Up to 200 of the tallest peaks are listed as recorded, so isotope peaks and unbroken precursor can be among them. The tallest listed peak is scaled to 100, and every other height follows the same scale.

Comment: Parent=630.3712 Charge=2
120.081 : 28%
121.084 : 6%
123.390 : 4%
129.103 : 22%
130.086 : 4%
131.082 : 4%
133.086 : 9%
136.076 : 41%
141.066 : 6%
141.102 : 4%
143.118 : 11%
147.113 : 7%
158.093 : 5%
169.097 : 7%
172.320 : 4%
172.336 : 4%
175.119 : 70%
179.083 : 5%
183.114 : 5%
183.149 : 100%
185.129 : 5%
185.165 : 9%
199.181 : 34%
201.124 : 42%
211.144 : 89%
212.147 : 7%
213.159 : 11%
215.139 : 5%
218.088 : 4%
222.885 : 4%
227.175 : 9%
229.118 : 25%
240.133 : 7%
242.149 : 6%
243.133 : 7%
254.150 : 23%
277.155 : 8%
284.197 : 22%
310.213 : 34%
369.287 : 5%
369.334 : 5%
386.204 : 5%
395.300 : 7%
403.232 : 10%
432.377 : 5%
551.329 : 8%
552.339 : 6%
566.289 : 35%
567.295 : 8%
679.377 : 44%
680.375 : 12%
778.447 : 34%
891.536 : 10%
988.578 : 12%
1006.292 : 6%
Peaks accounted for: 131.08 a2 | 136.08 imm(Y) | 141.07 b2-H2O | 158.09 y1-NH3 | 175.12 y1 | 254.15 b3-H2O | 310.21 int PLV | 386.20 y3-NH3 | 403.23 y3 | 551.33 y9++ | 566.29 y4 | 567.30 y4 iso1 | 679.38 y5 | 680.38 y5 iso1 | 778.45 y6 | 891.54 y7 | 988.58 y8
ID: ASLPLVLYIDR
Chance of being right: 99%
Modified residues: none | Formula: C59H98N14O16 | Theoretical neutral mass: 1258.7285 Da | Mass error: -0.5 ppm | Matched intensity: 40% | Bond coverage: 8 of 10 | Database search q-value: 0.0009 | Organism: Homo sapiens | Observed mass: 1258.728 Da

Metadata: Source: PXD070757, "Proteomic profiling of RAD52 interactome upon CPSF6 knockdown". Sample organism: Homo sapiens. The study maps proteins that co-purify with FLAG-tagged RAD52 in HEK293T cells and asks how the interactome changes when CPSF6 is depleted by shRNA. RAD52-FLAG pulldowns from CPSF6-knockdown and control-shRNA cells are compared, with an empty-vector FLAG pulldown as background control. Sample details: strain: HEK293T; material: cells; treatment: RAD52-FLAG bait; extract: anti-FLAG immunoprecipitation. Digestion was done with trypsin. MS instrument: Q Exactive | fragmentation: HCD.